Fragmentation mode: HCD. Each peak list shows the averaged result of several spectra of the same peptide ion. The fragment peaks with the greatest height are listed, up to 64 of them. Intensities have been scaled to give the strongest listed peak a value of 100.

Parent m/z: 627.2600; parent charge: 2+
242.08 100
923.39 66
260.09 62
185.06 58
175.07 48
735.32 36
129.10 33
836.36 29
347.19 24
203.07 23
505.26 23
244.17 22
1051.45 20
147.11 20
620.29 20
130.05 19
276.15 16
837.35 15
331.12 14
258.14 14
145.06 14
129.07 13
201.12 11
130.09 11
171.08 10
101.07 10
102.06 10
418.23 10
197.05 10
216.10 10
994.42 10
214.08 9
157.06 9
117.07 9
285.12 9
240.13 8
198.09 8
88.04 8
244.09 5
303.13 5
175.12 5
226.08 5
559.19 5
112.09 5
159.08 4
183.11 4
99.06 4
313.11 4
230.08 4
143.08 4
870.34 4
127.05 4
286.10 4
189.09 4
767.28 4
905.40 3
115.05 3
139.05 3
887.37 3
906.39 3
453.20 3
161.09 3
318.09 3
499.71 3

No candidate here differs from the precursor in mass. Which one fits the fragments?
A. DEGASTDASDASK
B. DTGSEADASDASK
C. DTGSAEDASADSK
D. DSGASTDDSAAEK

D, which is DSGASTDDSAAEK. Count of matched b and y ions: 1 for A, 1 for B, 1 for C and 14 for D.

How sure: 99%
Fragment matches:
mz,ion
242.08,b3-H2O
923.39,y9
260.09,b3
185.06,b2-H2O
175.07,a2
735.32,y7
129.10,y1-H2O
836.36,y8
347.19,y3
203.07,b2
505.26,y5
1051.45,y11
147.11,y1
620.29,y6
276.15,y2
837.35,y8 isotope
331.12,b4
258.14,y2-H2O
145.06,int SG
129.07,int GA
130.09,y1-NH3
171.08,int ST-H2O
101.07,int GA-CO
102.06,immonium E
418.23,y4
216.10,int SGA
994.42,y10
117.07,int SG-CO
198.09,int SGA-H2O
88.04,a1
303.13,a4
159.08,int AS
313.11,b4-H2O
143.08,int AA
127.05,int SG-H2O
189.09,int ST
453.20,y9-H2O++
161.09,int ST-CO
318.09,int DDS